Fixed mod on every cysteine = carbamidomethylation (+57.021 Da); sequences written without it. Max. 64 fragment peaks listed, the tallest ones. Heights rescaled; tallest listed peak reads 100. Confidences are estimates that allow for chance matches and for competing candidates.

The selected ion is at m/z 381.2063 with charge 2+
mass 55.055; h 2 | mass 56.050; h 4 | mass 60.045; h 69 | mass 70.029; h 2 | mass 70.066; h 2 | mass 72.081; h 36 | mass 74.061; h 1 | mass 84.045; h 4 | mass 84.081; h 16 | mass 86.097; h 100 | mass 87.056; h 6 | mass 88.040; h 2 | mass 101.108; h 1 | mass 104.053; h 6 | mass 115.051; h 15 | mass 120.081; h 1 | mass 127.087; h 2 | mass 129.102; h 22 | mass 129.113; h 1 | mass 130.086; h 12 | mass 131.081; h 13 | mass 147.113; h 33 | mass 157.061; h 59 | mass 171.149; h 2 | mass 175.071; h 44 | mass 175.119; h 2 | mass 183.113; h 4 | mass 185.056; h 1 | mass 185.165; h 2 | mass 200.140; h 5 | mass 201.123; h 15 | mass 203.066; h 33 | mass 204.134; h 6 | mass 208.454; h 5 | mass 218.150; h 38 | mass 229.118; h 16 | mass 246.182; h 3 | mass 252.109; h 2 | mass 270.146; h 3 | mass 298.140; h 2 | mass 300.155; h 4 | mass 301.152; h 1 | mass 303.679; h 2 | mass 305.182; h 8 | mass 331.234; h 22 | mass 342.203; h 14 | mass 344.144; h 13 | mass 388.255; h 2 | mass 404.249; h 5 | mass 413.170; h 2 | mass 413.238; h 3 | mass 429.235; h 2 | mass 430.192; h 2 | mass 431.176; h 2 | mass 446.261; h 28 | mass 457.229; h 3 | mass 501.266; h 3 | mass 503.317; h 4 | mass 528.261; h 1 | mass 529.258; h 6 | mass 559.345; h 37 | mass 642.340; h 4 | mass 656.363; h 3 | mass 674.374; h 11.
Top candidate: SDLDLAK (0.70); alternatively SDIDLAK (0.30)
Fragment matches (top candidate): a(1) (60.045), Imm-K-NH3 (84.081), Imm-L/I (86.097), Imm-D (88.040), Imm-K (101.108), y(1)-H2O (129.102), y(1)-NH3 (130.086), y(1) (147.113), a(2) (175.071), b(2)-H2O (185.056), y(2)-H2O (200.140), y(2)-NH3 (201.123), b(2) (203.066), y(2) (218.150), int. DL (229.118), b(3)-H2O (298.140), int. DLA (300.155), y(3) (331.234), int. LDL (342.203), int. DLD (344.144), b(4)-H2O (413.170), int. LDLA (413.238), y(4)-NH3 (429.235), b(4) (431.176), y(4) (446.261), int. DLDL (457.229), y(5) (559.345), y(6)-H2O (656.363), y(6) (674.374)

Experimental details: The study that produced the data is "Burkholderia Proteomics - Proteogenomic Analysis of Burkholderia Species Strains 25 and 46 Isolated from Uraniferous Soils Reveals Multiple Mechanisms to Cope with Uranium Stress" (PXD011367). Taxonomy: Burkholderia sp. H5.7(2011). Two Burkholderia strains isolated from uranium-contaminated soil were grown in microcosms with or without uranyl nitrate to study how they cope with uranium stress. Cell proteomes from treated and untreated cultures at day 1, the time of maximum uranium depletion, were compared by label-free shotgun proteomics alongside genome sequencing. Sample conditions: strain: SRS-46; genome: SAMN08567954; material: cells; treatment: untreated (no uranium); dose: 0 µM uranium; time: 1 day; medium: 4 M medium with 0.04% yeast extract. Enzymatic digestion was performed using trypsin. Acquisition was done on Q Exactive.